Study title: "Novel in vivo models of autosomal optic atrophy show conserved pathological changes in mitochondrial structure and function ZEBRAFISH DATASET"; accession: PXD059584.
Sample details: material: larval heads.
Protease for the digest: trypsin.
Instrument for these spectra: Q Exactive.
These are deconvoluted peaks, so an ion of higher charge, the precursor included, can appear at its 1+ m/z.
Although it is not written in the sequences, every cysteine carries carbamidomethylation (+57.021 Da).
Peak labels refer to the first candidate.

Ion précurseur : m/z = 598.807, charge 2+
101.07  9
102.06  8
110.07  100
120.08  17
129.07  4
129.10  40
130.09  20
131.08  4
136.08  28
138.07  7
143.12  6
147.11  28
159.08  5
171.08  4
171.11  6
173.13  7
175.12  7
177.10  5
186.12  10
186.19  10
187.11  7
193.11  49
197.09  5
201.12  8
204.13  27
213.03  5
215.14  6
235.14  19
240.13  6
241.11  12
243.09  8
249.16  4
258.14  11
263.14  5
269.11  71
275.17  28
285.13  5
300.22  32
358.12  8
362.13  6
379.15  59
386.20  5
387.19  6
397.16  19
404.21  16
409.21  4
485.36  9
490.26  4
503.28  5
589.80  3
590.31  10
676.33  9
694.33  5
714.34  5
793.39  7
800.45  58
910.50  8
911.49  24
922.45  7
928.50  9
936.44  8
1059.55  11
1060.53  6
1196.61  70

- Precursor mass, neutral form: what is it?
  1195.599 Da = 2 × (m/z − 1.00728).

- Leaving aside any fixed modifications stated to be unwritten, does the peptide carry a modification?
  No, nothing to report.

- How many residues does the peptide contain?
  11 residues long.

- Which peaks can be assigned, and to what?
  y1 +K at 147.11, y2 +G at 204.13, y3 +A at 275.17, y4 +E at 404.21, y5 +V at 503.28, y6 +S at 590.31, y8 +PL at 800.45, y10 +MQ at 1059.55, b2 +HM at 269.11, b3 +Q at 397.16, b6 +PLS at 694.33, b7 +V at 793.39, b8 +E at 922.45, y1-H2O at 129.10, y1-NH3 at 130.09, y2-H2O at 186.12, y2-NH3 at 187.11, y3-NH3 at 258.14, y4-H2O at 386.20, y9-H2O at 910.50, b3-H2O at 379.15, b6-H2O at 676.33, a2 at 241.11, p-H2O(2+) at 589.80, p at 1196.61, int. AG at 129.07, int. LS-CO at 173.13, int. LS at 201.12, immonium Q at 101.07, immonium E at 102.06, immonium H at 110.07

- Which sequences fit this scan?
  HMQPLSVEAGK, 0.99

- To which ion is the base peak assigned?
  m/z 110.07 represents immonium H, namely the immonium ion of histidine.

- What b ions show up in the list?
  b2, b3, b6, b7 and b8.

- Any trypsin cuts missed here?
  No missed sites.

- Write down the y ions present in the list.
  y1, y2, y3, y4, y5, y6, y8 and y10.